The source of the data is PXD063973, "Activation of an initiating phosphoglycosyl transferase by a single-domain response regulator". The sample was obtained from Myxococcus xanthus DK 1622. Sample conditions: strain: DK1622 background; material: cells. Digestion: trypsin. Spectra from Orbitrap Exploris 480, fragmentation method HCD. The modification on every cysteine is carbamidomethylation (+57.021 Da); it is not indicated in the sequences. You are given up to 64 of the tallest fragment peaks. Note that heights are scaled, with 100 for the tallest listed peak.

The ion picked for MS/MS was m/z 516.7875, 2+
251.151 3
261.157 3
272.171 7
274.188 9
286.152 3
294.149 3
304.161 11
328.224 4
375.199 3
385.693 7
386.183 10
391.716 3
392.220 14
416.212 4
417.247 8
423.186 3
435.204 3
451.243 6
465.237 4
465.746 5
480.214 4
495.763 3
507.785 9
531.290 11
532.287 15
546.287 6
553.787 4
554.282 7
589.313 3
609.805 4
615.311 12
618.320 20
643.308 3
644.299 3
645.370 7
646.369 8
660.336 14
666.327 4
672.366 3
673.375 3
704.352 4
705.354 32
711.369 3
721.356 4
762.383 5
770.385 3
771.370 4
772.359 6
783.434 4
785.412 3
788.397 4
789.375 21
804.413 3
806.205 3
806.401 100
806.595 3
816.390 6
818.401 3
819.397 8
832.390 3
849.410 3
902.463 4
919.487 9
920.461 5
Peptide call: LLTSSGAEVR
Posterior probability: 0.99
PTMs: none; Elemental formula: C43H77N13O16; Error: -0.7 ppm; Bonds covered: 6 of 9; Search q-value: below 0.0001
Fragment annotation: 274.188 is y2+; 328.224 is b3+; 451.243 is y9-H2O++; 507.785 is precursor-H2O++; 531.290 is y5+; 618.320 is y6+; 705.354 is y7+; 788.397 is y8-H2O+; 789.375 is y8-NH3+; 806.401 is y8+; 902.463 is y9-NH3+; 919.487 is y9+